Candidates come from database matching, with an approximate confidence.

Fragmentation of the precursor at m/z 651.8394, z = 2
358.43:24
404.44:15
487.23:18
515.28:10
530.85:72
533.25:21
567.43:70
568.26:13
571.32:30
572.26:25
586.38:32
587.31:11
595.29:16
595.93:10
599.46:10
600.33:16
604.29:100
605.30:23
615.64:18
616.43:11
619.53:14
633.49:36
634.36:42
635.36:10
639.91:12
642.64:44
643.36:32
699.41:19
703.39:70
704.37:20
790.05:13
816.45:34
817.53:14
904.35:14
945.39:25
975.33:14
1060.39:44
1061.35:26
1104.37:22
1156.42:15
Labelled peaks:
404.44,y3 +KEK
533.25,y4 +E
604.29,y5 +A
703.39,y6 +V
816.45,y7 +L
945.39,y8 +E
1060.39,y9 +D
530.85,y9^2
595.29,y10^2 +E
487.23,b4
600.33,b5 +L
699.41,b6 +V
1156.42,b10
515.28,y4-H2O
642.64,precursor-H2O^2
605.30,y5 iso1
704.37,y6 iso1
817.53,y7 iso1
1061.35,y9 iso1
Ranking:
1) LEDELVAEKEK [0.90]
Mods: none
Formula: C56H95N13O22
Error: -5.5 ppm
Intensity explained: 56%
Backbone bonds with an ion: 9 of 10
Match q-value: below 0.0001
From protein: Tropomyosin (BEMITA_LOCUS3840, A0A9P0C8M7)
Position in protein: 363-373
Order not fixed by the main ion series: K9-E10

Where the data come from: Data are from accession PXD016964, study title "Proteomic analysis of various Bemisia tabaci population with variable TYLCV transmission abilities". The sample was taken from Bemisia tabaci. Adults ground in liquid nitrogen, TCA-acetone precipitation, urea solubilisation, DTT reduction, MMTS blocking, trypsin digestion, SPE desalting; nanoLC C18 on LTQ Orbitrap Velos, top-10 DDA, triplicate injections with blanks. The protease used was trypsin. Data acquired on LTQ Orbitrap Velos. The fragment scans are low resolution (about ±0.5 m/z).